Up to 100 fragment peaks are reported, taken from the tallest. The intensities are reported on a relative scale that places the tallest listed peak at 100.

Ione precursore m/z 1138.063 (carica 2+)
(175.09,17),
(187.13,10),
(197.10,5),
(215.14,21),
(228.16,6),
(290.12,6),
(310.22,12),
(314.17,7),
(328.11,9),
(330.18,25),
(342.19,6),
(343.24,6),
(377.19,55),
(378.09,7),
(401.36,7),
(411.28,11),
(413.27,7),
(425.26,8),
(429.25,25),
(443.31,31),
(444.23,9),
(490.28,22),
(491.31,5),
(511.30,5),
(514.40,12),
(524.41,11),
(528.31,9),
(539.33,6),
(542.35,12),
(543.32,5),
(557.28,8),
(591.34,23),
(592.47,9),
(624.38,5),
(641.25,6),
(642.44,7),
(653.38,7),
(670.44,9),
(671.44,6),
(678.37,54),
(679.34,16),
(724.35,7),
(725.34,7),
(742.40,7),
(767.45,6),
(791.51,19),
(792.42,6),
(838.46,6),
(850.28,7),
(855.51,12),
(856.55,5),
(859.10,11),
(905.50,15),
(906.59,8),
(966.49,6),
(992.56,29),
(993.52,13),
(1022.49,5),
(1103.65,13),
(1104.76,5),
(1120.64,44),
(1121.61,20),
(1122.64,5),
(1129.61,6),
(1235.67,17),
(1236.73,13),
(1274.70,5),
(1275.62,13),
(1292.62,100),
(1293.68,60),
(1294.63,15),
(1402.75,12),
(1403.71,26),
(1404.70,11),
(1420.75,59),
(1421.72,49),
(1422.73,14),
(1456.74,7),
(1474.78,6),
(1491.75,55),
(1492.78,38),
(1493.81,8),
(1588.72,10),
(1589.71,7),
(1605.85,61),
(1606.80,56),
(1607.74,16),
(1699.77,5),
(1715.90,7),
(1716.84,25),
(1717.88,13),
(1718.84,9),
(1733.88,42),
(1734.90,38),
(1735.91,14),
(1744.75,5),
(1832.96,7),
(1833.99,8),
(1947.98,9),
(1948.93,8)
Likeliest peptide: ITLDVQNAQGDQSNLSTISDR
Est. probability: 99%
Close rivals: none found
Modified residues: none; Elemental formula: C92H155N29O38; Calculated mass: 2274.1088 Da; Explained intensity: 82%; Measured neutral mass: 2274.111 Da; Order not shown by the fragments: I1-T2
Identified fragments:
1292.62 y12
1605.85 y15
1293.68 y12 M+1
1420.75 y13
1606.80 y15 M+1
1491.75 y14
377.19 y3
678.37 y6
1421.72 y13 M+1
1120.64 y10
1733.88 y16
1492.78 y14 M+1
1734.90 y16 M+1
443.31 b4
992.56 y9
1403.71 y13-NH3
1716.84 y16-NH3
591.34 y5
490.28 y4
215.14 b2
1121.61 y10 M+1
791.51 y7
175.09 y1
1235.67 y11
679.34 y6 M+1
905.50 y8
993.52 y9 M+1
1275.62 y12-NH3
1717.88 y16-NH3 M+1
1103.65 y10-NH3
1236.73 y11 M+1
310.22 b3-H2O
855.51 b8
514.40 a5
542.35 b5
1402.75 y13-H2O
1404.70 y13-NH3 M+1
524.41 b5-H2O
1588.72 y15-NH3
187.13 a2
592.47 y5 M+1
1947.98 y18
444.23 b4 M+1
670.44 b6
1833.99 y17 M+1
1948.93 y18 M+1
906.59 y8 M+1
425.26 b4-H2O
1589.71 y15-NH3 M+1
642.44 a6
1456.74 a14
378.09 y3 M+1
1715.90 y16-H2O
653.38 b6-NH3
1832.96 y17
792.42 y7 M+1
966.49 b9-NH3
767.45 b7-NH3
290.12 y2
1474.78 y14-NH3
838.46 b8-NH3
1104.76 y10-NH3 M+1
491.31 y4 M+1
856.55 b8 M+1
543.32 b5 M+1
197.10 b2-H2O
1274.70 y12-H2O

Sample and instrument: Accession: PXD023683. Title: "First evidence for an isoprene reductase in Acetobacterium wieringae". Sample conditions: organism: enrichment culture (Acetobacterium wieringae and Comamonas sp.); material: cells; medium: H2/bicarbonate minimal medium; treatment: no isoprene; time: 10 days. For digestion, trypsin was used. Data were collected with HCD fragmentation on Orbitrap Fusion Lumos. Fragment tolerance: 0.5 m/z.